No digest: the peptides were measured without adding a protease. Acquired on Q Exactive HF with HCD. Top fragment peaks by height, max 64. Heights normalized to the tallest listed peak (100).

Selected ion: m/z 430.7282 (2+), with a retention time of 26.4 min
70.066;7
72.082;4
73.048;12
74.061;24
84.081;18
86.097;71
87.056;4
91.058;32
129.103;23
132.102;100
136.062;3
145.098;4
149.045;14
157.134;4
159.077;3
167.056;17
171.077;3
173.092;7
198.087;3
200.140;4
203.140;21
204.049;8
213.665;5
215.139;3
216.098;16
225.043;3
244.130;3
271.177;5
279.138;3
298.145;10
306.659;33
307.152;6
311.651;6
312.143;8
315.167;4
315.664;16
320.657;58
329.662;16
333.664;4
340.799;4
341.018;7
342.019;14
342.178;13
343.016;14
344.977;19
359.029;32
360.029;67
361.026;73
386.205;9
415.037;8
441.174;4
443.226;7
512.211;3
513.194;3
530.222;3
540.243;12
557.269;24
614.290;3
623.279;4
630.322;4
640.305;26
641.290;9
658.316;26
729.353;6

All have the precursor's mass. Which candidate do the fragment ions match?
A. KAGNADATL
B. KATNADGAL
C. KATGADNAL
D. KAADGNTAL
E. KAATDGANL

KAADGNTAL, option D. Per candidate, the matched b and y ions number 5 for A, 6 for B, 6 for C, 11 for D and 5 for E.

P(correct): 0.99
Annotation:
74.061	imm T
84.081	imm K-NH3
86.097	imm L/I
87.056	imm N
132.102	y(1)
145.098	internal TA-CO
173.092	internal TA
198.087	internal NT-H2O
200.140	b(2)
203.140	y(2)
216.098	internal NT
271.177	b(3)
279.138	b(6)²⁺
320.657	b(7)-H2O²⁺
329.662	b(7)²⁺
386.205	b(4)
443.226	b(5)
540.243	b(6)-NH3
557.269	b(6)
630.322	a(7)
640.305	b(7)-H2O
641.290	b(7)-NH3
658.316	b(7)
729.353	b(8)